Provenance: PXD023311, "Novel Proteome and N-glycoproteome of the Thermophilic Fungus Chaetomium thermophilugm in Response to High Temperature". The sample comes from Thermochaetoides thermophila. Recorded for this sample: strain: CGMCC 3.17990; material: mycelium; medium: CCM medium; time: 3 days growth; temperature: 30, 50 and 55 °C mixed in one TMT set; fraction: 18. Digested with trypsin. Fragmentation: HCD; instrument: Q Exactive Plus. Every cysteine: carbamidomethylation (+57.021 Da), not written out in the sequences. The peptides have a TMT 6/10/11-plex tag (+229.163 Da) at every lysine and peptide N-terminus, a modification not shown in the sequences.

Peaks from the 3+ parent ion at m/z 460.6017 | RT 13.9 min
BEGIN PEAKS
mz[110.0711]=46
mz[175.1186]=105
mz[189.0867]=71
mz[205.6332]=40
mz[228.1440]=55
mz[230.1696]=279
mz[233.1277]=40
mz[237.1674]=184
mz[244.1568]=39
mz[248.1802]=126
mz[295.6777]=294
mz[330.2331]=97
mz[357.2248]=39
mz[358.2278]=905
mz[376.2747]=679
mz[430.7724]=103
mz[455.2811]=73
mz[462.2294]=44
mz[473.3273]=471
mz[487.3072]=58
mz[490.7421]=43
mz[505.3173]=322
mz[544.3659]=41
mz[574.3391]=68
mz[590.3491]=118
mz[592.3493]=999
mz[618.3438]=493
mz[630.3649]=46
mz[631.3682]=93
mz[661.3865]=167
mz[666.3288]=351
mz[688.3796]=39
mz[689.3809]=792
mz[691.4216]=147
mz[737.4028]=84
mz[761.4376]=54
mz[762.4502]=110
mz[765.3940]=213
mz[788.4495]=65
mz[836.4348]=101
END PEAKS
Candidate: QPYAVSEK
Estimated probability: 0.99
Not ruled out: none in contention
PTMs: only the fixed ones
Chemical formula: C57[13C]8H104N12[15N]2O18
Calculated mass: 1378.7862 Da
Measured neutral mass: 1378.783 Da
Residues the ladder does not order: none
Identified fragments:
m/z 230.17: whole tag
m/z 244.16: y_2-H2O^2
m/z 330.23: a_1
m/z 358.23: b_1
m/z 376.27: y_1
m/z 455.28: b_2
m/z 487.31: y_2-H2O
m/z 505.32: y_2
m/z 574.34: y_3-H2O
m/z 590.35: a_3
m/z 592.35: y_3
m/z 618.34: b_3
m/z 661.39: a_4
m/z 689.38: b_4
m/z 691.42: y_4
m/z 762.45: y_5
m/z 788.45: b_5